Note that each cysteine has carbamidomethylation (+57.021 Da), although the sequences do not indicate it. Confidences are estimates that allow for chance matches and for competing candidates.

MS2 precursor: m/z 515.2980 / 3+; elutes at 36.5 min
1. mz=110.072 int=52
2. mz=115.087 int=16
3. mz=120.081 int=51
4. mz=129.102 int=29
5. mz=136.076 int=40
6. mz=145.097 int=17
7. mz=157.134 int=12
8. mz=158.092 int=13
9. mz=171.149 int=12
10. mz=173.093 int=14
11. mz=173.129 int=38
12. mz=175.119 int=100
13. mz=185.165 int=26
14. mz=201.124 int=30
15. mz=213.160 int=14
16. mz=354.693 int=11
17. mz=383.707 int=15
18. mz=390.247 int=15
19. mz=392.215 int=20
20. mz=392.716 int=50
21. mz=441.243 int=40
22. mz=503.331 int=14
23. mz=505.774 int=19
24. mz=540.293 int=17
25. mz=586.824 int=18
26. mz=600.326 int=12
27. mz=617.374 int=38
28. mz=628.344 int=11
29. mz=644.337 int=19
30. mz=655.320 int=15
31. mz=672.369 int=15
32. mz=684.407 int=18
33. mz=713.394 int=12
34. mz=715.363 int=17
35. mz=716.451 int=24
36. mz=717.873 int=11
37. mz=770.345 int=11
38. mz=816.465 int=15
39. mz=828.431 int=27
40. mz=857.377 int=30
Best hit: AADKIDTIVNLSKR
P(correct): 0.90
Modifications: none
Elemental formula: C66H118N20O22
Intensity explained: 22%
Protein match: Glycine--tRNA ligase (glyQS, A0ABY6I847)
Precursor neutral mass: 1542.872 Da
Residues whose order the peaks leave open: A1-T7, I8-V9, S12-K13
Peak labels: {"175.119": "y1", "390.247": "y3", "503.331": "y4", "617.374": "y5", "715.363": "b7", "158.092": "y1-NH3", "115.087": "a2"}
Probably co-isolated: ATSDDFFAR, charge 2, m/z 515.24; its peaks: b2 173.093, y4 540.293, y5 655.320, y6 770.345, y7 857.377

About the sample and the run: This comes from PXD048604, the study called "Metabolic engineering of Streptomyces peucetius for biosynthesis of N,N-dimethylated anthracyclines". Sample from Streptomyces peucetius subsp. caesius. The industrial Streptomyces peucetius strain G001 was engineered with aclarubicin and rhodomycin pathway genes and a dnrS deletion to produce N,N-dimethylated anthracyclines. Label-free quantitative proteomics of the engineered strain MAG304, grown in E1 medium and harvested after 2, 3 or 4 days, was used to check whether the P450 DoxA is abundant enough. The peptides result from digestion with trypsin. MS2 spectra: HCD, acquired on Q Exactive HF.